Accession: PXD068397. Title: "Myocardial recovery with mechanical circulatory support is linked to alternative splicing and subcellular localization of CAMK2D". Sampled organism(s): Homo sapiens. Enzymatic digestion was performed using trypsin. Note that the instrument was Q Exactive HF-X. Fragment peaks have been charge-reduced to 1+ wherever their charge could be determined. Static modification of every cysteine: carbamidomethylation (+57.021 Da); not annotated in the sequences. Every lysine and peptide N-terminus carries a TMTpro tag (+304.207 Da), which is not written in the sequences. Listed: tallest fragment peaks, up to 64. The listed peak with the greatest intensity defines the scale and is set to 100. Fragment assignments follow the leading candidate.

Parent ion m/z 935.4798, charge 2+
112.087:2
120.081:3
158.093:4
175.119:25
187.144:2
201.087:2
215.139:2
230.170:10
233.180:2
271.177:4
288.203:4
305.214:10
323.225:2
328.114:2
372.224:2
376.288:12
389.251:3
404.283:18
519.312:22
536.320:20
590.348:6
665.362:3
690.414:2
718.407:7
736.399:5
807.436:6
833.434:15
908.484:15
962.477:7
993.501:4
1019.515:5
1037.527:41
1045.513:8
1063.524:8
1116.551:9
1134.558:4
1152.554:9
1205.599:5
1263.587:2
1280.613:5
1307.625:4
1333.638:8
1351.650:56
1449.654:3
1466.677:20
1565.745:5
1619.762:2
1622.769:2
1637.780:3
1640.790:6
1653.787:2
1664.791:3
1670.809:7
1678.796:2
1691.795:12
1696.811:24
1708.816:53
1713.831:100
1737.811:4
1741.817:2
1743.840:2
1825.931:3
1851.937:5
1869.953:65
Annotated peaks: 112.087 imm R-NH3; 120.081 imm F; 158.093 y1-NH3+; 175.119 y1+; 187.144 internal-TL-CO; 201.087 internal-AE; 215.139 internal-TL; 271.177 y2-NH3+; 288.203 y2+; 305.214 intact tag; 372.224 y3-NH3+; 376.288 a1+; 389.251 y3+; 404.283 b1+; 519.312 b2+; 536.320 y4+; 590.348 b3+; 665.362 y5+; 690.414 a4+; 718.407 b4+; 736.399 y6+; 807.436 y7+; 833.434 b5+; 908.484 y8+; 962.477 b6+; 1019.515 y9-H2O+; 1037.527 y9+; 1045.513 b7-H2O+; 1063.524 b7+; 1116.551 b8-H2O+; 1134.558 b8+; 1152.554 y10+; 1205.599 b9+; 1263.587 y11-NH3+; 1280.613 y11+; 1333.638 y12-H2O+; 1351.650 y12+; 1449.654 y13-NH3+; 1466.677 y13+; 1869.953 prec+
Leading candidate: VDAQDETAAEFTLR (confidence 0.99)
Elemental formula: C74[13C]7H129N19[15N]2O29 | Matched intensity: 63% | Backbone bonds with an ion: 13 of 13 | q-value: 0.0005 | Organism: Homo sapiens